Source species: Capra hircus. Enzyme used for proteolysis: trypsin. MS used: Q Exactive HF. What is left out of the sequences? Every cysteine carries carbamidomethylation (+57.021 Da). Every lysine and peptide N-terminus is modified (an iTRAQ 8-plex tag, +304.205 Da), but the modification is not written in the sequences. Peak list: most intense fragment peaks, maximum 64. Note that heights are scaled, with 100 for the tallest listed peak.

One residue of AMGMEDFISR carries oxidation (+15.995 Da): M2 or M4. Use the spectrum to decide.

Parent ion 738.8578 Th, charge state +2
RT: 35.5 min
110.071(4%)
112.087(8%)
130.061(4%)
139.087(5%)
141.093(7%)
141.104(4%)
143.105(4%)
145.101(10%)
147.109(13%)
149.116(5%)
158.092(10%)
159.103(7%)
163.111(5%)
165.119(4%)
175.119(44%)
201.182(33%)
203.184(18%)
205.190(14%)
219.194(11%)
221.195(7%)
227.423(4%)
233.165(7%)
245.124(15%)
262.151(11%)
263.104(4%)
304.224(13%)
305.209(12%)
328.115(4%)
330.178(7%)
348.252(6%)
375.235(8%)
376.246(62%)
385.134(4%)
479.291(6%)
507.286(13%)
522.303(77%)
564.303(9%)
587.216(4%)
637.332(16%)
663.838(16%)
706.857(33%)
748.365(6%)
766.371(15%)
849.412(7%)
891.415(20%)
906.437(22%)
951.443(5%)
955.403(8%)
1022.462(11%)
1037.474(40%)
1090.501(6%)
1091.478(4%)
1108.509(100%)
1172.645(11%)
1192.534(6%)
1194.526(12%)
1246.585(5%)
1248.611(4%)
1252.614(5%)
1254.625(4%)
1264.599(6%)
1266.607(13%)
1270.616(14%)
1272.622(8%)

Site assignment: M4 (AMGM[+15.9949]EDFISR). Placement on M4 fits b(2) at 507.286 and b(3) at 564.303; placement on M2 does not.

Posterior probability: 0.99
Annotated peaks: {"imm. R-NH3": 112.087, "y(1)-NH3": 158.092, "y(1)": 175.119, "y(2)-NH3": 245.124, "y(2)": 262.151, "a(1)": 348.252, "y(3)": 375.235, "b(1)": 376.246, "a(2)": 479.291, "b(2)": 507.286, "y(4)": 522.303, "b(3)": 564.303, "y(5)": 637.332, "p-CH4SO++": 706.857, "y(6)-H2O": 748.365, "y(6)": 766.371, "y(7)-CH4SO": 849.412, "b(6)-CH4SO": 891.415, "b(6)": 955.403, "y(9)-CH4SO": 1037.474}